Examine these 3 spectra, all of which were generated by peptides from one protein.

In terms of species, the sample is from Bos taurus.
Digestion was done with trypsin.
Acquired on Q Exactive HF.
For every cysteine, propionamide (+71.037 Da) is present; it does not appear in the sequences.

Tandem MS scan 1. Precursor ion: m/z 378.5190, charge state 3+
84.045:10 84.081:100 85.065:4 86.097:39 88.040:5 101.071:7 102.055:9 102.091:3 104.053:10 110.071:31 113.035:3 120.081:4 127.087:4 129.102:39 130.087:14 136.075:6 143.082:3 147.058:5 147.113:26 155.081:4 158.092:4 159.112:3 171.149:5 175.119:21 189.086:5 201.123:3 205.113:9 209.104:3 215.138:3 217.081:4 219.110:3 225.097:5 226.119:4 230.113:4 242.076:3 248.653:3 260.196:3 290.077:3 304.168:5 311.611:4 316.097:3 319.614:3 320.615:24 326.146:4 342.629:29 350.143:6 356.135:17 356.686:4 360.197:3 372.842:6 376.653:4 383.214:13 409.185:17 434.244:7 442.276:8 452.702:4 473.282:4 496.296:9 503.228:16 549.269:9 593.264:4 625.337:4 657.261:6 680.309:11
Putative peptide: KTSHMDCIK, 99%
Explained peaks: immonium K-NH3 = 84.081; immonium L/I = 86.097; y1-H2O = 129.102; immonium H = 110.071; y1 = 147.113; y6²⁺ = 409.185; y8²⁺ = 503.228; y1-NH3 = 130.087; y5 = 680.309; immonium M = 104.053; y4 = 549.269; y3 = 434.244; precursor-NH3³⁺ = 372.842; immonium D = 88.040; y7²⁺ = 452.702; internal TSH = 326.146; b4-NH3²⁺ = 219.110; y2 = 260.196

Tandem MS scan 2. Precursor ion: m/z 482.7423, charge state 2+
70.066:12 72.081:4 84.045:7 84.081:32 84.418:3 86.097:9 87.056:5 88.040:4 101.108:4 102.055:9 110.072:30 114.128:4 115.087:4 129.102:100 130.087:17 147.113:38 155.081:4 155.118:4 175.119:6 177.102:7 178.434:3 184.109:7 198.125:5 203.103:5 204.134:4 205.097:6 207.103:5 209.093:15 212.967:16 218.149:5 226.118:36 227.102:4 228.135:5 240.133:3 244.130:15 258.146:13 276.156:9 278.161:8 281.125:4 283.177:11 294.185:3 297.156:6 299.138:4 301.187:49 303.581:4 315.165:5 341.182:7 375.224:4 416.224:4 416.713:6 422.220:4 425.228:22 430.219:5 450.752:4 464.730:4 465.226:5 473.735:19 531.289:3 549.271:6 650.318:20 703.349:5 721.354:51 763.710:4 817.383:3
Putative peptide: DKATCVEK, 99%
Explained peaks: y1-H2O = 129.102; y6 = 721.354; internal KAT = 301.187; y1 = 147.113; b2-H2O = 226.118; immonium K-NH3 = 84.081; y7²⁺ = 425.228; y5 = 650.318; precursor-H2O²⁺ = 473.735; y1-NH3 = 130.087; b2 = 244.130; y2-H2O = 258.146; internal KAT-H2O = 283.177; immonium E = 102.055; y2 = 276.156; immonium E-H2O = 84.045; b3-H2O = 297.156; y4 = 549.271; y7-NH3²⁺ = 416.713; b3 = 315.165; y6-H2O = 703.349; immonium V = 72.081; y7-H2O²⁺ = 416.224; b2-NH3 = 227.102; immonium K = 101.108; a1 = 88.040; y3 = 375.224

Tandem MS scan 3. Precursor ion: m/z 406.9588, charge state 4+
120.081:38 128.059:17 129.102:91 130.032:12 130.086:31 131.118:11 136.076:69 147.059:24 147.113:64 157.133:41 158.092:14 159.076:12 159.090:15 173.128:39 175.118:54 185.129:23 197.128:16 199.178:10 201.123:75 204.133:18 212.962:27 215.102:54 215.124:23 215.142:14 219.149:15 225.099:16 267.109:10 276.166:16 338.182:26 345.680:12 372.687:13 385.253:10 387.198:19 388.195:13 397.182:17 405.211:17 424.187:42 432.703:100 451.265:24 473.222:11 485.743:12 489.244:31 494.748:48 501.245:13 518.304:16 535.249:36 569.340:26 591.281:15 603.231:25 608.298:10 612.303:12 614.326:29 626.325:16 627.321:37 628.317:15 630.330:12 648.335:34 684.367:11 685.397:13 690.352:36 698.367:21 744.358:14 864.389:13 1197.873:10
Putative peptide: KNYELLCGDNTRK, 99%
Explained peaks: y7²⁺ = 432.703; y1-H2O = 129.102; immonium Y = 136.076; y1 = 147.113; y7-NH3²⁺ = 424.187; b4 = 535.249; y6 = 690.352; b5 = 648.335; y8²⁺ = 489.244; y1-NH3 = 130.086; y4 = 518.304; b3-H2O = 388.195; y7 = 864.389; b5-H2O = 630.330; y6²⁺ = 345.680

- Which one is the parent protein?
  Serotransferrin (TF, Q29443).

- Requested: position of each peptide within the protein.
  KTSHMDCIK (60-68), KNYELLCGDNTRK (244-256), DKATCVEK (618-625).

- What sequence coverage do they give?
  30 of 704 residues (4%).